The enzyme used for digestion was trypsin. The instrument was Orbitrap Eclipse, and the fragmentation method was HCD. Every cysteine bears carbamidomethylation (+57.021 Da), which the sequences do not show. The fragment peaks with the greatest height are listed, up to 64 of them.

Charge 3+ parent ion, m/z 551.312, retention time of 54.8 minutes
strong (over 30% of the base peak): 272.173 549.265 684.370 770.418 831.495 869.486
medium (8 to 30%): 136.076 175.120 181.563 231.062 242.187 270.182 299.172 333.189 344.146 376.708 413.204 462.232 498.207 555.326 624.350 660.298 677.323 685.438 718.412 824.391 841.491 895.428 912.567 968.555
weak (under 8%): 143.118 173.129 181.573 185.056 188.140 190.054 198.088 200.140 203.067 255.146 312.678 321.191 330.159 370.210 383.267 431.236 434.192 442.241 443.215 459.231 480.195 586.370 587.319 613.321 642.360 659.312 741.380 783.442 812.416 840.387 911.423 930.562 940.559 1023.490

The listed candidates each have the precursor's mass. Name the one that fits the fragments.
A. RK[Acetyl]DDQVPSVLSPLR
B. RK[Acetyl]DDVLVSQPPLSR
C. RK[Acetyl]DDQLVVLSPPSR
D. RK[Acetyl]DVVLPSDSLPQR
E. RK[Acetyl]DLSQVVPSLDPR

Choice E (RK[Acetyl]DLSQVVPSLDPR). b and y ions that find a matching peak: 2 for A, 2 for B, 3 for C, 2 for D and 11 for E.

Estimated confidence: very strong
Assigned peaks: 175.120 [y(1) +R], 272.173 [y(2) +P], 587.319 [y(5) +SLD], 684.370 [y(6) +P], 783.442 [y(7) +V], 442.241 [b(3) +RK[Acetyl]D], 555.326 [b(4) +L], 642.360 [b(5) +S], 770.418 [b(6) +Q], 869.486 [b(7) +V], 968.555 [b(8) +V], 255.146 [y(2)-NH3], 624.350 [b(5)-H2O], 312.678 [b(5)-H2O^2+], 376.708 [b(6)-H2O^2+], 841.491 [a(7)], 940.559 [a(8)], 413.204 [int(PSLD)], 143.118 [Imm-K(ac)]